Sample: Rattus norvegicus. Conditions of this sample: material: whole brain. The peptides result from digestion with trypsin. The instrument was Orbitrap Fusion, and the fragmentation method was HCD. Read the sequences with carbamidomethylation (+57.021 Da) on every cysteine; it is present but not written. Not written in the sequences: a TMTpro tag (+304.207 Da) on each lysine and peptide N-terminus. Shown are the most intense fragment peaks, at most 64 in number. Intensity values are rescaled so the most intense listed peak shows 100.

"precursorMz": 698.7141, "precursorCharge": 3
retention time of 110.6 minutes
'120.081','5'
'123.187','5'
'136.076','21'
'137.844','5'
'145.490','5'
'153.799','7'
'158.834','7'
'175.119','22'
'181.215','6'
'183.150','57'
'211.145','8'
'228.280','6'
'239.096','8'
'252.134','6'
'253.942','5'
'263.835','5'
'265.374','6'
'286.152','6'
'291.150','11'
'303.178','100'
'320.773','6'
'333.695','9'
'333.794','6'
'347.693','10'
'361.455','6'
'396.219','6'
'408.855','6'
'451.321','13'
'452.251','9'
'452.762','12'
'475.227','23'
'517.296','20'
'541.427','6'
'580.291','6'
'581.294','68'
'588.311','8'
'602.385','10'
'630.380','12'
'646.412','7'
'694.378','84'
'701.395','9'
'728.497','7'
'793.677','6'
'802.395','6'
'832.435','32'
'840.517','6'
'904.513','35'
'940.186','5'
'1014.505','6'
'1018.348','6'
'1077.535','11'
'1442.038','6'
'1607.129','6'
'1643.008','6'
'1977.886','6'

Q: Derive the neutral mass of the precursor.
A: 2093.120 Da, where the mass equals 3 times (m/z − 1.00728).

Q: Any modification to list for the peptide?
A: Yes, this peptide carries oxidation on M1.

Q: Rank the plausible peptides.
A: M[+15.9949]ELPIISSAMLIGDQR 0.99

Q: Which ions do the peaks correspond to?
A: y1 (175.119), int. LP-CO (183.150), int. LP (211.145), y2-NH3 (286.152), y2 (303.178), b1 (452.251), y4 (475.227), b2-CH4SO (517.296), b2 (581.294), y5 (588.311), b3-CH4SO (630.380), b3 (694.378), y6 (701.395), y7 (832.435), b5-CH4SO (840.517), b5 (904.513), y10 (1077.535)

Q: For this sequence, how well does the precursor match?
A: Calc. m/z 698.7135, error +0.9 ppm.

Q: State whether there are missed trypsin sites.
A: None present.

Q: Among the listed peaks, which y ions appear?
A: y1, y2, y4, y5, y6, y7 and y10.